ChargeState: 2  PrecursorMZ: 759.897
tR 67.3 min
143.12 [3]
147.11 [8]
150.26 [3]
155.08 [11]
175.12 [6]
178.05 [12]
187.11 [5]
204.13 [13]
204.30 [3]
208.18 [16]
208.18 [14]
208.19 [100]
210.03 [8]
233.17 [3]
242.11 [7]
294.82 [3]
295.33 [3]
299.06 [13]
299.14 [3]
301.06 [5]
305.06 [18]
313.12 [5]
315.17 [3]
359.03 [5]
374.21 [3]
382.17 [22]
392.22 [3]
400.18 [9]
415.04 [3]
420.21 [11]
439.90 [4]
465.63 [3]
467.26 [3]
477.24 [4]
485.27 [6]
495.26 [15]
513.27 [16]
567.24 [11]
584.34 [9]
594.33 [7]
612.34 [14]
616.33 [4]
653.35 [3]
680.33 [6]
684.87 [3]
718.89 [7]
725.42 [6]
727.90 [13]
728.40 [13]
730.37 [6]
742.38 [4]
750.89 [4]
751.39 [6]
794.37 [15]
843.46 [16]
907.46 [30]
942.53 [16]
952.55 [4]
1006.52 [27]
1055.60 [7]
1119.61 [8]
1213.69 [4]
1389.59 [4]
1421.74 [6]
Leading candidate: PGSGTLVINIM[Oxidation]SEGK
Certainty: 99%
Alternative assignments: none
Molecular formula: C64H111N17O23S
Monoisotopic mass: 1517.7759 Da
Share of listed intensity explained: 57%
Cleavages seen: 13 of 14
Observed mass: 1517.779 Da
Residues whose order the peaks leave open: S12-E13
Assigned peaks: 907.46 [y8], 1006.52 [y9], 382.17 [b5-H2O], 513.27 [b6], 942.53 [y9-CH4SO], 843.46 [y8-CH4SO], 794.37 [y7], 495.26 [b6-H2O], 612.34 [b7], 728.40 [p-CH4SO²⁺ 13C], 204.13 [y2], 727.90 [p-CH4SO²⁺], 155.08 [b2], 567.24 [y5], 420.21 [y4], 400.18 [b5], 584.34 [a7], 1119.61 [y10], 147.11 [y1], 594.33 [b7-H2O], 1055.60 [y10-CH4SO], 242.11 [b3], 1421.74 [y14], 730.37 [y7-CH4SO], 485.27 [a6], 751.39 [p-H2O²⁺ 13C], 680.33 [y6], 725.42 [b8], 187.11 [y2-NH3], 952.55 [b10], 750.89 [p-H2O²⁺], 616.33 [y6-CH4SO], 299.14 [b4], 315.17 [y3-H2O]

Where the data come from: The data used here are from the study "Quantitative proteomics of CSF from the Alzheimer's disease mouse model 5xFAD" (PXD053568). Species sampled: Mus musculus. Sample details: material: cerebrospinal fluid. The digest was prepared with trypsin. Instrument and fragmentation method: Q Exactive HF, HCD.